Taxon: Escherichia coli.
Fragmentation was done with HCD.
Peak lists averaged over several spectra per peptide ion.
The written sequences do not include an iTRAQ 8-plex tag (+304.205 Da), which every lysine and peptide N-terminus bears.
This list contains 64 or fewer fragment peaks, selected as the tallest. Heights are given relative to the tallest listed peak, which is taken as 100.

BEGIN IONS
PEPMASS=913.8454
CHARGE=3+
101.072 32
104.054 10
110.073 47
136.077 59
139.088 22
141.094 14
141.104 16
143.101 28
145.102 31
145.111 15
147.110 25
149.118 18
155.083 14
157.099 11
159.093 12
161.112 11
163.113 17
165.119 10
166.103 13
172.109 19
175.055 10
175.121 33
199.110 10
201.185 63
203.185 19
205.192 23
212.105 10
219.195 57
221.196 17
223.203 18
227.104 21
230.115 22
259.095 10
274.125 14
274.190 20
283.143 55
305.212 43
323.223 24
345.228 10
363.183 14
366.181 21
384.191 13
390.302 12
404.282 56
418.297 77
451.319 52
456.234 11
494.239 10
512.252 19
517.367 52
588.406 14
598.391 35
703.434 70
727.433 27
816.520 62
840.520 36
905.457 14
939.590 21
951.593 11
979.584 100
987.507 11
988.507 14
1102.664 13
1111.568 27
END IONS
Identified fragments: 451.319 y1 +K, 598.391 y2 +F, 727.433 y3 +E, 840.520 y4 +I, 939.590 y5 +V, 404.282 b1 +V, 517.367 b2 +I, 588.406 b3 +A, 703.434 b4 +D, 816.520 b5 +I, 979.584 b6 +Y, 951.593 a6, 283.143 int(PGQ), 384.191 int(PGQT), 512.252 int(PGQTQ), 101.072 imm(Q), 136.077 imm(Y), 305.212 cleaved tag
Peptide call: VIADIYPGQTQFYVIEFK
Match confidence: very strong
Competing matches: none close
Mods: only the fixed ones
Molecular formula: C117[13C]14H199N27[15N]2O34
Matched intensity: 45%
Backbone bonds with an ion: 11 of 17
Protein match: N(4)-acetylcytidine amidohydrolase (yqfB, P67603)
Protein positions: 84-101
Taxon: Escherichia coli